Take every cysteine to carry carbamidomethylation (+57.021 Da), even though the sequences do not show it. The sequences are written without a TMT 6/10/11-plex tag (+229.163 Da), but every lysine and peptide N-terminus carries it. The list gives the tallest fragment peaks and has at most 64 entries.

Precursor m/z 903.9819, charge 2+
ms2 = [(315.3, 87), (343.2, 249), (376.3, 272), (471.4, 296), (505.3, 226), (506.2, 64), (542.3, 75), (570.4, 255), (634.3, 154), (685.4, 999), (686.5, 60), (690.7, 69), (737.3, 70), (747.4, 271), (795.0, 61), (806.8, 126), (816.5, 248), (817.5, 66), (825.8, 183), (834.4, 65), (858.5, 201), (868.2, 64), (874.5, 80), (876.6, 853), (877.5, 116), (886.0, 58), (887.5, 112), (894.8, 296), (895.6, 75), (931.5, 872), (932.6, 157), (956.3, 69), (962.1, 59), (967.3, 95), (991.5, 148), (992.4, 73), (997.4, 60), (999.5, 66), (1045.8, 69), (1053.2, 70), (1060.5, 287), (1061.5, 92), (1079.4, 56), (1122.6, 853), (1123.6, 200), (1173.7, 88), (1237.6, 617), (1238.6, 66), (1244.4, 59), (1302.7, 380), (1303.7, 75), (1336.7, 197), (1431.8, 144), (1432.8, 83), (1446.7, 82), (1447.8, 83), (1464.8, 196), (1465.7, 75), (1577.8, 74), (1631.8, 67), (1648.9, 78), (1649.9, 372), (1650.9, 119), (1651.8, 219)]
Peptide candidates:
* LQVDMDELEEK - almost certain
Matched intensity: 79%
Backbone bonds with an ion: 10 of 10
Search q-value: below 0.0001
Protein: TATA element modulatory factor (TMF1, P82094)
Protein positions: 642-652
Organism: Homo sapiens
Interpreted peaks: b4 at 685.4, b6 at 931.5, y5 at 876.6, y7 at 1122.6, y8 at 1237.6, b9 at 1302.7, prec-H2O++ at 894.8, b2 at 471.4, b7 at 1060.5, y1 at 376.3, y4 at 747.4, b3 at 570.4, b1 at 343.2, b5 at 816.5, y2 at 505.3, y5-H2O at 858.5, y7 isotope at 1123.6, y9 at 1336.7, y10 at 1464.8, b6 isotope at 932.6, y3 at 634.3, y6 at 991.5, b10 at 1431.8, y5 isotope at 877.5, b7 isotope at 1061.5, b8 at 1173.7, a1 at 315.3, b10 isotope at 1432.8, y10-NH3 at 1447.8, y10-H2O at 1446.7, b9 isotope at 1303.7, y10 isotope at 1465.7, a3 at 542.3, y6 isotope at 992.4, y8 isotope at 1238.6, b5 isotope at 817.5, y2 isotope at 506.2, b4 isotope at 686.5

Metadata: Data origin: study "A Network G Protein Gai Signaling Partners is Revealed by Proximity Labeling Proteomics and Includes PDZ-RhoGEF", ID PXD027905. Source species: Homo sapiens. Digestion protease: trypsin. The mass spectrometer used was Orbitrap Fusion, with CID as the fragmentation method. Fragment tolerance: 0.5 m/z.